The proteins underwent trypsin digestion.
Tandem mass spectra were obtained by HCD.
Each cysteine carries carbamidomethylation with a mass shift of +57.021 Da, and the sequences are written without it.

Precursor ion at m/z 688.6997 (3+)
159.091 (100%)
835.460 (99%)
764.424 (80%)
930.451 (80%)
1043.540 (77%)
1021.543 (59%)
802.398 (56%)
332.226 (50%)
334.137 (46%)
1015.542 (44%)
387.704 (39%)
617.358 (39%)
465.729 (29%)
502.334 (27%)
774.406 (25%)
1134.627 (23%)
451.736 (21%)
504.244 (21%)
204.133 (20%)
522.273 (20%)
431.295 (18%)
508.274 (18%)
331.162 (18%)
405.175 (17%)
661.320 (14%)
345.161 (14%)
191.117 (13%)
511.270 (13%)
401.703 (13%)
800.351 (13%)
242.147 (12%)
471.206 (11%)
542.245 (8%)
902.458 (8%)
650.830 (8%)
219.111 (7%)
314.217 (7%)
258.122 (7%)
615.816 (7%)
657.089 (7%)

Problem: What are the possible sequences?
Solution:
* GPCRAFIQLWAFDAVKGK - 99%

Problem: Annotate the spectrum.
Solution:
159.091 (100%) W immonium
835.460 (99%) y8
764.424 (80%) y7
930.451 (80%) b8
1043.540 (77%) b9
1021.543 (59%) y9
802.398 (56%) b7
332.226 (50%) y3
334.137 (46%) int. AFD
1015.542 (44%) a9
387.704 (39%) none
617.358 (39%) y6
465.729 (29%) b8^2+
502.334 (27%) y5
774.406 (25%) a7
1134.627 (23%) y10
451.736 (21%) none
504.244 (21%) none
204.133 (20%) y2
522.273 (20%) b9^2+
431.295 (18%) y4
508.274 (18%) none
331.162 (18%) none
405.175 (17%) int. AFDA
661.320 (14%) none
345.161 (14%) b6^2+
191.117 (13%) int. AF-28
511.270 (13%) y9^2+
401.703 (13%) b7^2+
800.351 (13%) none
242.147 (12%) int. IQ
471.206 (11%) b4
542.245 (8%) b5
902.458 (8%) a8
650.830 (8%) b11^2+
219.111 (7%) int. AF
314.217 (7%) y3-18
258.122 (7%) int. WA
615.816 (7%) none
657.089 (7%) none

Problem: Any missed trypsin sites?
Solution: Cleavage was missed after R4 and K16, for a total of 2.